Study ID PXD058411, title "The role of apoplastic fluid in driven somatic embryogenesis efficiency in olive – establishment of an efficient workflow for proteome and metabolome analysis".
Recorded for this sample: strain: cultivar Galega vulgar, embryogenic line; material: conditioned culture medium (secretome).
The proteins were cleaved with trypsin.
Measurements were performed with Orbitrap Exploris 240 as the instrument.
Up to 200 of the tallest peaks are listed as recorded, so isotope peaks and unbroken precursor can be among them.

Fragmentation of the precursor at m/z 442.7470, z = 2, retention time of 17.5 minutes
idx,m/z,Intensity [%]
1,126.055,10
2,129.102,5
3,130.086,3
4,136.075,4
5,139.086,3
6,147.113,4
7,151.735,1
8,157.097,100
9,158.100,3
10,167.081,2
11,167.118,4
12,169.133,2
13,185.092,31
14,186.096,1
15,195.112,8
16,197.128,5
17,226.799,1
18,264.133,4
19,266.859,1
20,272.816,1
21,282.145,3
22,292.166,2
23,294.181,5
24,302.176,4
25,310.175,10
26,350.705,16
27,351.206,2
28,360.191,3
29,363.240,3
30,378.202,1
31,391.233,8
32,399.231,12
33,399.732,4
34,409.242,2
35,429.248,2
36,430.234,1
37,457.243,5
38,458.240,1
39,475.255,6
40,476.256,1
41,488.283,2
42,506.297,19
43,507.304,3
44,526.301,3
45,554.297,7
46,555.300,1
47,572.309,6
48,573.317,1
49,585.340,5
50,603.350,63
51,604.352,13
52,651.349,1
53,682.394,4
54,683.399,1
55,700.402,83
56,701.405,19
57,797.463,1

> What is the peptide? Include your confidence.
SPPPPVYK (99%)

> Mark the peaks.
129.102 -> y1-H2O, 130.086 -> y1-NH3, 136.075 -> Y immonium, 147.113 -> y1, 157.097 -> a2, 158.100 -> a2 isotope, 167.081 -> b2-H2O, 167.118 -> int PP-CO, 169.133 -> int PV-CO, 185.092 -> b2, 186.096 -> b2 isotope, 195.112 -> int PP, 197.128 -> int PV, 264.133 -> b3-H2O, 282.145 -> b3, 292.166 -> y2-H2O, 294.181 -> int PPV, 302.176 -> y5++, 310.175 -> y2, 350.705 -> y6++, 351.206 -> y6++ isotope, 360.191 -> int PVY, 391.233 -> y3-H2O, 399.231 -> y7++, 399.732 -> y7++ isotope, 409.242 -> y3, 457.243 -> int PPVY, 458.240 -> b5-H2O, 488.283 -> y4-H2O, 506.297 -> y4, 507.304 -> y4 isotope, 554.297 -> int PPPVY, 555.300 -> int PPPVY isotope, 603.350 -> y5, 604.352 -> y5 isotope, 651.349 -> int PPPPVY, 700.402 -> y6, 701.405 -> y6 isotope, 797.463 -> y7

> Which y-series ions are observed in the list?
y1, y2, y3, y4, y5, y6 and y7.

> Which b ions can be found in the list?
b2 and b3.

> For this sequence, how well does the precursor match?
The calculated m/z comes out at 442.7475, for an error of -1.0 ppm.